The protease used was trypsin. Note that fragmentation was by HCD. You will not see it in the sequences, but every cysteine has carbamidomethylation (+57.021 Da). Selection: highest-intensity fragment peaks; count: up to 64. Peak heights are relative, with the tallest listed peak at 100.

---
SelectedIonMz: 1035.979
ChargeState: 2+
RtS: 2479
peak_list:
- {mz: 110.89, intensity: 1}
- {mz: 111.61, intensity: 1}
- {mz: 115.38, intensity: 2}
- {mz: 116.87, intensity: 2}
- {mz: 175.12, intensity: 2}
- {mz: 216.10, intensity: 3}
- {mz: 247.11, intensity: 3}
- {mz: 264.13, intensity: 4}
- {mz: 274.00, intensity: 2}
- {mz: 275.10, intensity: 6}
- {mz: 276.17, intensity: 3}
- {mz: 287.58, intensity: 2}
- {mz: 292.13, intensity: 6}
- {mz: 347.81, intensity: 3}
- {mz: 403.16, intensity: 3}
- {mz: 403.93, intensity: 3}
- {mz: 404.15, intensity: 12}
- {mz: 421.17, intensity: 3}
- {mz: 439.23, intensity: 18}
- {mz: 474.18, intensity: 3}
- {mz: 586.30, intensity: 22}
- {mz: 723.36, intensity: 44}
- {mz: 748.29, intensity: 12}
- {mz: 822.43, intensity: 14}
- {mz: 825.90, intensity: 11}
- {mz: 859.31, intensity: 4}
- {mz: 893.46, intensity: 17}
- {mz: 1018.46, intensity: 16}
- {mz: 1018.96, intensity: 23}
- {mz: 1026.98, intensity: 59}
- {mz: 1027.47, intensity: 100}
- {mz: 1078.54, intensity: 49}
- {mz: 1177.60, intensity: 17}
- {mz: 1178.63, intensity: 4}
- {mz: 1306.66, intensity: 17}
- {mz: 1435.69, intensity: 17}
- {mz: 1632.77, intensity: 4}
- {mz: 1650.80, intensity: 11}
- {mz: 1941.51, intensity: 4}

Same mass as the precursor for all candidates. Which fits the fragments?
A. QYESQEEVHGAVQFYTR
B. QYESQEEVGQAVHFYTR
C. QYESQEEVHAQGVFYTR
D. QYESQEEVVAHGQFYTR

B, which is QYESQEEVGQAVHFYTR.

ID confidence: 99%
Matched peaks: 175.12 -> y1; 216.10 -> internal-SQ; 264.13 -> a2; 275.10 -> b2-NH3; 276.17 -> y2; 292.13 -> b2; 403.16 -> b3-H2O; 404.15 -> b3-NH3; 421.17 -> b3; 439.23 -> y3; 474.18 -> internal-ESQE; 586.30 -> y4; 723.36 -> y5; 748.29 -> b6-NH3; 822.43 -> y6; 825.90 -> y14 2+; 893.46 -> y7; 1026.98 -> parent-H2O 2+; 1027.47 -> parent-NH3 2+; 1078.54 -> y9; 1177.60 -> y10; 1306.66 -> y11; 1435.69 -> y12; 1632.77 -> y14-H2O; 1650.80 -> y14